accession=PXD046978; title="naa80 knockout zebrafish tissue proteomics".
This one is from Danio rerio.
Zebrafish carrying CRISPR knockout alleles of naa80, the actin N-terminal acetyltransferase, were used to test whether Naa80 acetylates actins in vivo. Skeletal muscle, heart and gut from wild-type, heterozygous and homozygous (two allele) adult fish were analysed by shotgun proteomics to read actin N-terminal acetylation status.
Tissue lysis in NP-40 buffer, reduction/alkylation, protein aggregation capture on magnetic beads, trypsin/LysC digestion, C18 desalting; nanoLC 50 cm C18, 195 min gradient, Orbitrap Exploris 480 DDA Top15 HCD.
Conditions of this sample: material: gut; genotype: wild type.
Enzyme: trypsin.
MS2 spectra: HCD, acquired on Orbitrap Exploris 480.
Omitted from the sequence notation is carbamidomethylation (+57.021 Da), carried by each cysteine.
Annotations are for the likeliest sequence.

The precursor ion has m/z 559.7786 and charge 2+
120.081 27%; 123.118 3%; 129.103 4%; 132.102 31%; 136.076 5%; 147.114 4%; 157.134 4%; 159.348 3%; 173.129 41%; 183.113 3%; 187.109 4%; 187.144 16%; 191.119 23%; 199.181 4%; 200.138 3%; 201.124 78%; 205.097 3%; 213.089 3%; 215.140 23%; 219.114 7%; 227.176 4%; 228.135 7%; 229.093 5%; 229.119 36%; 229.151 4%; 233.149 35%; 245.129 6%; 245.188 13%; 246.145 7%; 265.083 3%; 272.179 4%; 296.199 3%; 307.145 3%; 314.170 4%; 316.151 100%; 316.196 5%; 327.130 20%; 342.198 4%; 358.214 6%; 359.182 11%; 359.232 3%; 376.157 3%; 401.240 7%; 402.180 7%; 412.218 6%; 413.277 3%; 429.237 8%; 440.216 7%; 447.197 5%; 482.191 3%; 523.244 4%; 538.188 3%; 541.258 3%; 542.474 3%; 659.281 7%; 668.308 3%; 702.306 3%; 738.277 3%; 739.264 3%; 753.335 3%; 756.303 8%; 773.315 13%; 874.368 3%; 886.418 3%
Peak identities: y1+ +L 132.102 | y2+ +T 233.149 | b2+ +AF 219.114 | b5+ +GGN 447.197 | b7+ +PD 659.281 | b8+ +N 773.315 | b9+ +I 886.418 | y2-H2O+ 215.140 | b8-NH3+ 756.303 | a2+ 191.119 | GGN internal 229.093 | NPD internal 327.130 | PDNI internal 440.216 | PDNIT internal 541.258 | immonium F 120.081
Rank 1: AFGGNPDNITL [toss-up]; else AFGGNPDNITI [toss-up]
The sequence fits with Ile and with Leu.
Measured neutral mass: 1117.543 Da